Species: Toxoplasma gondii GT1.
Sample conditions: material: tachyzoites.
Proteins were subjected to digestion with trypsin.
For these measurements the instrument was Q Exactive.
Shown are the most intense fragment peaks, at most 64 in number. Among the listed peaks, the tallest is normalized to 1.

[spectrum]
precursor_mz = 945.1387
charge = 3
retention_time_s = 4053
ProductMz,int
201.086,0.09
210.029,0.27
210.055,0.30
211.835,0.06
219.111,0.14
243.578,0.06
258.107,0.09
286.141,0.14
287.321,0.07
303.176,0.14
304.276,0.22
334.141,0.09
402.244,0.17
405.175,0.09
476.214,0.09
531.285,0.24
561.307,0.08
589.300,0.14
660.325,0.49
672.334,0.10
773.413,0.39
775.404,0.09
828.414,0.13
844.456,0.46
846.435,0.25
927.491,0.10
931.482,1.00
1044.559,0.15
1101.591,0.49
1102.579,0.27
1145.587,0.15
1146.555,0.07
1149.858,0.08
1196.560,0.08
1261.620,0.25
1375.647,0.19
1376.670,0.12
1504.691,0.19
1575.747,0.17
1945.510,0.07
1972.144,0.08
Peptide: AFADALTGVVEALAENC(cam)GLSAIEEVQR (confidence 99%)
Modified residues: carbamidomethylation on C17
Molecular formula: C121H197N33O43S
Matched intensity: 74%
Backbone bonds with an ion: 19 of 26
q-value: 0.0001
Protein: T-complex protein 1 subunit epsilon (TGGT1_202370, A0A125YJE9)
Taxon: Toxoplasma gondii
Peaks accounted for: internal-EA at 201.086 | b2 at 219.111 | internal-ADA at 258.107 | y2 at 303.176 | internal-FAD at 334.141 | y3 at 402.244 | b4 at 405.175 | b5 at 476.214 | y4 at 531.285 | b6 at 589.300 | y5 at 660.325 | b7-H2O at 672.334 | y6 at 773.413 | b9-H2O at 828.414 | y7 at 844.456 | b9 at 846.435 | b10-H2O at 927.491 | y8 at 931.482 | y9 at 1044.559 | y10 at 1101.591 | b12 at 1145.587 | y11 at 1261.620 | y12 at 1375.647 | y13 at 1504.691 | y14 at 1575.747